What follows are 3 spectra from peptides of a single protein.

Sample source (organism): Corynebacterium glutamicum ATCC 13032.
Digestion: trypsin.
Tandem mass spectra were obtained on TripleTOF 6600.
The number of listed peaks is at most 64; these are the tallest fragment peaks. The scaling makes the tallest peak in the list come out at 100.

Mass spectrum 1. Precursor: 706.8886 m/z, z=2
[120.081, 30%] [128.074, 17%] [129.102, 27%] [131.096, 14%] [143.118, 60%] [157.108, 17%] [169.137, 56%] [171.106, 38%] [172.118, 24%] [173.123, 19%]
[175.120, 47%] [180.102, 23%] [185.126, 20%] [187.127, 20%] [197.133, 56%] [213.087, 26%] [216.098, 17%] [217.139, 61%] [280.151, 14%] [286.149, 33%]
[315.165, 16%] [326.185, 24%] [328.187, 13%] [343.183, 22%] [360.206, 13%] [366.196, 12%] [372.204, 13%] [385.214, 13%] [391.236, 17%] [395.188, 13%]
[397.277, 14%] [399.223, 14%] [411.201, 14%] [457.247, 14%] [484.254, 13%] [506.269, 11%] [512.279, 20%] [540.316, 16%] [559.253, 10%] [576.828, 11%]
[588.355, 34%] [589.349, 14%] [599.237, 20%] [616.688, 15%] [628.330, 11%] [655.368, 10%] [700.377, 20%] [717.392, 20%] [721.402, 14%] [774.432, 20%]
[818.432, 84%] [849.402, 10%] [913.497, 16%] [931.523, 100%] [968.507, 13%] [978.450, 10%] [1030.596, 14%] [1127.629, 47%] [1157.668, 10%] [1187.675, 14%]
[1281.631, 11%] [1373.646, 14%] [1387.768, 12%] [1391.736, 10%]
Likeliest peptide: GIDPVLTESVLNR
How sure: 99%
Ions assigned:
[120.081, 30%](none) [128.074, 17%](none) [129.102, 27%](none) [131.096, 14%](none) [143.118, 60%](a(2)+) [157.108, 17%](y(1)-H2O+) [169.137, 56%](none) [171.106, 38%](none) [172.118, 24%](none) [173.123, 19%](none)
[175.120, 47%](y(1)+) [180.102, 23%](none) [185.126, 20%](none) [187.127, 20%](none) [197.133, 56%](none) [213.087, 26%](none) [216.098, 17%](none) [217.139, 61%](none) [280.151, 14%](none) [286.149, 33%](none)
[315.165, 16%](none) [326.185, 24%](none) [328.187, 13%](none) [343.183, 22%](none) [360.206, 13%](none) [366.196, 12%](none) [372.204, 13%](none) [385.214, 13%](y(3)-NH3+) [391.236, 17%](none) [395.188, 13%](none)
[397.277, 14%](none) [399.223, 14%](none) [411.201, 14%](none) [457.247, 14%](none) [484.254, 13%](none) [506.269, 11%](none) [512.279, 20%](none) [540.316, 16%](none) [559.253, 10%](none) [576.828, 11%](none)
[588.355, 34%](y(5)+) [589.349, 14%](none) [599.237, 20%](none) [616.688, 15%](none) [628.330, 11%](none) [655.368, 10%](none) [700.377, 20%](none) [717.392, 20%](y(6)+) [721.402, 14%](none) [774.432, 20%](none)
[818.432, 84%](y(7)+) [849.402, 10%](none) [913.497, 16%](y(8)-H2O+) [931.523, 100%](y(8)+) [968.507, 13%](none) [978.450, 10%](none) [1030.596, 14%](y(9)+) [1127.629, 47%](y(10)+) [1157.668, 10%](none) [1187.675, 14%](none)
[1281.631, 11%](none) [1373.646, 14%](none) [1387.768, 12%](none) [1391.736, 10%](none)

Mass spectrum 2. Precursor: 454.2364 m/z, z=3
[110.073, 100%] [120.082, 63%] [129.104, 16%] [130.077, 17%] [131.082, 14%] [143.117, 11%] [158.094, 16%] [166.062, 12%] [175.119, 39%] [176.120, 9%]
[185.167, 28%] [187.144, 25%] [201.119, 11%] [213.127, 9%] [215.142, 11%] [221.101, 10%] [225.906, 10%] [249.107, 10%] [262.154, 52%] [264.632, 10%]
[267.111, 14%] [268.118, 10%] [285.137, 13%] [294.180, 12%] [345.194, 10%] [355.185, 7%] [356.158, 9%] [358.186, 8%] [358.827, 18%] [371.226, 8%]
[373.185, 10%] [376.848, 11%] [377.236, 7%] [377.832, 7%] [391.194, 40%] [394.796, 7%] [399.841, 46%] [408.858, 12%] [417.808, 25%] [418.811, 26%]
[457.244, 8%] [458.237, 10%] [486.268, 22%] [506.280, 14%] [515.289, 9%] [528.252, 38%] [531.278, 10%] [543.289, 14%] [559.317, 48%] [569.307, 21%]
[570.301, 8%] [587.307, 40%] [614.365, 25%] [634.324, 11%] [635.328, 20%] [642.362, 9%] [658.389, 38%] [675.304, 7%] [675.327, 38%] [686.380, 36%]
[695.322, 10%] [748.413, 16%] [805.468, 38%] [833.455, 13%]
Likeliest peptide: TIRDTVFHESR
How sure: 99%
Ions assigned:
[110.073, 100%](immonium H) [120.082, 63%](immonium F) [129.104, 16%](none) [130.077, 17%](none) [131.082, 14%](none) [143.117, 11%](none) [158.094, 16%](y(1)-NH3+) [166.062, 12%](none) [175.119, 39%](y(1)+) [176.120, 9%](none)
[185.167, 28%](none) [187.144, 25%](a(2)+) [201.119, 11%](none) [213.127, 9%](none) [215.142, 11%](b(2)+) [221.101, 10%](none) [225.906, 10%](none) [249.107, 10%](none) [262.154, 52%](y(2)+) [264.632, 10%](y(4)++)
[267.111, 14%](internal-HE) [268.118, 10%](none) [285.137, 13%](internal-FH) [294.180, 12%](none) [345.194, 10%](none) [355.185, 7%](none) [356.158, 9%](none) [358.186, 8%](none) [358.827, 18%](none) [371.226, 8%](none)
[373.185, 10%](y(3)-H2O+) [376.848, 11%](none) [377.236, 7%](none) [377.832, 7%](none) [391.194, 40%](y(3)+) [394.796, 7%](none) [399.841, 46%](none) [408.858, 12%](none) [417.808, 25%](none) [418.811, 26%](none)
[457.244, 8%](none) [458.237, 10%](none) [486.268, 22%](b(4)+) [506.280, 14%](none) [515.289, 9%](none) [528.252, 38%](y(4)+) [531.278, 10%](none) [543.289, 14%](none) [559.317, 48%](a(5)+) [569.307, 21%](b(5)-H2O+)
[570.301, 8%](none) [587.307, 40%](b(5)+) [614.365, 25%](none) [634.324, 11%](none) [635.328, 20%](none) [642.362, 9%](none) [658.389, 38%](a(6)+) [675.304, 7%](none) [675.327, 38%](y(5)+) [686.380, 36%](b(6)+)
[695.322, 10%](none) [748.413, 16%](none) [805.468, 38%](none) [833.455, 13%](b(7)+)

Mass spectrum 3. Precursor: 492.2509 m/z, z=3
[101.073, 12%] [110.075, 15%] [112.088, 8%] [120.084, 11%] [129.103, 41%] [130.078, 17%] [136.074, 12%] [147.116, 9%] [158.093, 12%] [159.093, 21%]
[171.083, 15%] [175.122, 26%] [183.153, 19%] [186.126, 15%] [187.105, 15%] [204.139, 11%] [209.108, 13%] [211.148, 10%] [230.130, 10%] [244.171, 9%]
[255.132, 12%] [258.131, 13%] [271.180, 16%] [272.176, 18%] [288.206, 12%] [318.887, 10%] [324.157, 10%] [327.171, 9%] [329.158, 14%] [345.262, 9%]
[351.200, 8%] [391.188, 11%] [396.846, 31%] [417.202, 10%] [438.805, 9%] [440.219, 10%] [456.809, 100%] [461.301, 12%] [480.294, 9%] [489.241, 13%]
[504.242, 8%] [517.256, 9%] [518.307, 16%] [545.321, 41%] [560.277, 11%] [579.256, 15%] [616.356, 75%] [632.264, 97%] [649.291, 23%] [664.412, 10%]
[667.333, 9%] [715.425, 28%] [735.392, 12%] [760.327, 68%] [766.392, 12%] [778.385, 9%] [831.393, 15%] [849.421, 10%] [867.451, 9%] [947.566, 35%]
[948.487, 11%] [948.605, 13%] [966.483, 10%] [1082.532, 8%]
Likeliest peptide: SGRDTDQVAAWIR
How sure: 99%
Ions assigned:
[101.073, 12%](none) [110.075, 15%](none) [112.088, 8%](immonium R-NH3) [120.084, 11%](none) [129.103, 41%](none) [130.078, 17%](none) [136.074, 12%](none) [147.116, 9%](none) [158.093, 12%](y(1)-NH3+) [159.093, 21%](immonium W)
[171.083, 15%](none) [175.122, 26%](y(1)+) [183.153, 19%](none) [186.126, 15%](none) [187.105, 15%](none) [204.139, 11%](none) [209.108, 13%](none) [211.148, 10%](none) [230.130, 10%](none) [244.171, 9%](none)
[255.132, 12%](none) [258.131, 13%](none) [271.180, 16%](y(2)-NH3+) [272.176, 18%](none) [288.206, 12%](y(2)+) [318.887, 10%](none) [324.157, 10%](none) [327.171, 9%](none) [329.158, 14%](internal-GRD) [345.262, 9%](none)
[351.200, 8%](none) [391.188, 11%](none) [396.846, 31%](none) [417.202, 10%](none) [438.805, 9%](none) [440.219, 10%](none) [456.809, 100%](none) [461.301, 12%](none) [480.294, 9%](none) [489.241, 13%](none)
[504.242, 8%](none) [517.256, 9%](none) [518.307, 16%](none) [545.321, 41%](y(4)+) [560.277, 11%](none) [579.256, 15%](none) [616.356, 75%](y(5)+) [632.264, 97%](b(6)+) [649.291, 23%](none) [664.412, 10%](none)
[667.333, 9%](none) [715.425, 28%](y(6)+) [735.392, 12%](none) [760.327, 68%](b(7)+) [766.392, 12%](none) [778.385, 9%](none) [831.393, 15%](none) [849.421, 10%](none) [867.451, 9%](none) [947.566, 35%](none)
[948.487, 11%](none) [948.605, 13%](none) [966.483, 10%](none) [1082.532, 8%](none)

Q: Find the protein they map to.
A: Uncharacterized ACR (Cgl1282, Q8NQY9).

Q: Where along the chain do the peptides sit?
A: SGRDTDQVAAWIR (401-413), TIRDTVFHESR (425-435), GIDPVLTESVLNR (492-504).

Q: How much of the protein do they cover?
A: 37 of its 605 residues (6%).